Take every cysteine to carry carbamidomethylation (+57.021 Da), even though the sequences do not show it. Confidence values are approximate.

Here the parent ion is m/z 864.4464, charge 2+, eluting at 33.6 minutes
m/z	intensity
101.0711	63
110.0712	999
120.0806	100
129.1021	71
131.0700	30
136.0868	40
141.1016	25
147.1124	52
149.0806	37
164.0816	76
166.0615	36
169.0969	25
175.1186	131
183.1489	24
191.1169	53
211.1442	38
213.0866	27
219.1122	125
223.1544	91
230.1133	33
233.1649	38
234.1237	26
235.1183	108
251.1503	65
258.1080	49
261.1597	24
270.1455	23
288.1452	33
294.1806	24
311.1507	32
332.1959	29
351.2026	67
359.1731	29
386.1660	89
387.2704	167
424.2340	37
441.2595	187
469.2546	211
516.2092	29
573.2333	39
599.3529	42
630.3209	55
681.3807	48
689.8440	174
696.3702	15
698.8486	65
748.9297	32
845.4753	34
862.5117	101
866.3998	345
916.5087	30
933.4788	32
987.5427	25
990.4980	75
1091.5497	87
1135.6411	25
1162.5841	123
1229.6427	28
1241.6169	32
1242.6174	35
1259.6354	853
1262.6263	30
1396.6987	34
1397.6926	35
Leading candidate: AFIHPATGGYNPDLVR
Confidence: 0.99
Lower-ranked matches: none in contention
Mods: none
Explained intensity: 72%
Bond coverage: 10 of 15
Protein match: Filamin-B (FLNB, O75369)
Position in protein: 634-649
Annotated peaks:
110.07 → imm. H
1259.64 → y12
469.25 → b4
441.26 → a4
689.84 → y13-H2O++
387.27 → y3
175.12 → y1
219.11 → b2
1162.58 → y11
235.12 → internal HP
120.08 → imm. F
223.15 → internal IH-CO
1091.55 → y10
990.50 → y9
698.85 → y13++
251.15 → internal IH
630.32 → y12++
191.12 → a2
599.35 → y5
233.16 → internal FI-CO
1242.62 → y12-NH3
1397.69 → y13 iso1
1396.70 → y13
230.11 → internal ATG
1241.62 → y12-H2O
933.48 → y8
332.20 → b3
213.09 → internal PD
141.10 → internal PA-CO
169.10 → internal PA
261.16 → internal FI
270.15 → internal PAT
696.37 → y6-NH3

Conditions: Sample: Homo sapiens. Recorded for this sample: run type: fraction series; strain: HCCLM3; material: cells; health: hepatocellular carcinoma; method: Q Exactive, data-dependent LC-MS/MS. Note that fragmentation was by HCD.